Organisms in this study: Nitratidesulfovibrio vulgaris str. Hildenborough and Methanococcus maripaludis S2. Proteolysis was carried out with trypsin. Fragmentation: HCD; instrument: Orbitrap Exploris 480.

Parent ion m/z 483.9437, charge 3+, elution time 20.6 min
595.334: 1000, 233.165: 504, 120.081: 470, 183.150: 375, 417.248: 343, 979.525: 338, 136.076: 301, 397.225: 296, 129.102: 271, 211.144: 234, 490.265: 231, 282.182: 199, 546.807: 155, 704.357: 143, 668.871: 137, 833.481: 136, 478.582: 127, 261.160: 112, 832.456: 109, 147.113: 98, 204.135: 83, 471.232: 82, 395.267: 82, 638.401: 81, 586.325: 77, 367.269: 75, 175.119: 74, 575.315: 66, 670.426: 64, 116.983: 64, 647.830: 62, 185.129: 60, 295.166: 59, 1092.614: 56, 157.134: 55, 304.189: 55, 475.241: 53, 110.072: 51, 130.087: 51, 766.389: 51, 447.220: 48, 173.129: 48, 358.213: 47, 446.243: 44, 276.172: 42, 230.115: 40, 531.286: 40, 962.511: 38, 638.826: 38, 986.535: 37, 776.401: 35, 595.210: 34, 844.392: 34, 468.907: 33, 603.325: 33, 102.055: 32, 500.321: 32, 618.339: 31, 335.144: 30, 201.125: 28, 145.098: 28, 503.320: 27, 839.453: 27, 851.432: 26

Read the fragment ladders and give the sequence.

The precursor, m/z 483.9437 with charge state 3+, has neutral mass 1448.809 Da.

From a start of water plus a proton (19.018), the y ions read from the C-terminal end:
y1 147.113: +128.095 = K
y2 204.135: +57.022 = G
y4 447.220: +243.085 = a gap that could be D + Q, or E + N, or G + W
y5 575.315: +128.095 = K
y6 704.357: +129.042 = E
y7 832.456: +128.099 = K
y8 979.525: +147.069 = F
y9 1092.614: +113.089 = L/I
Mass difference, last y ion to MH+: 357.20 = an open gap

Reading the b ions from the N-terminus, with a proton (1.007) as the start:
b2 261.160: +260.153 = a gap that could be F + L/I
b3 358.213: +97.053 = P

Putting the steps together: {260.153}PLFKEK{243.085}GK. This is not a full sequence. L is written for L/I.

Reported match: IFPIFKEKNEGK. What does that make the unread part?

Gap 260.153 -> IF (260.152)
Gap 243.085 -> NE (243.086)
The peptide's calculated mass is 1448.803 Da.

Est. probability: 99%
Peak labels:
  147.113 y1
  204.135 y2
  447.220 y4
  575.315 y5
  704.357 y6
  832.456 y7
  979.525 y8
  490.265 y8(2+)
  1092.614 y9
  546.807 y9(2+)
  595.334 y10(2+)
  397.225 y10(3+)
  668.871 y11(2+)
  261.160 b2
  358.213 b3
  129.102 y1-18
  130.087 y1-17
  586.325 y10-18(2+)
  233.165 a2
  183.150 int(PI-28)
  211.144 int(PI)
  276.172 int(FK)
  102.055 imm E
  120.081 imm F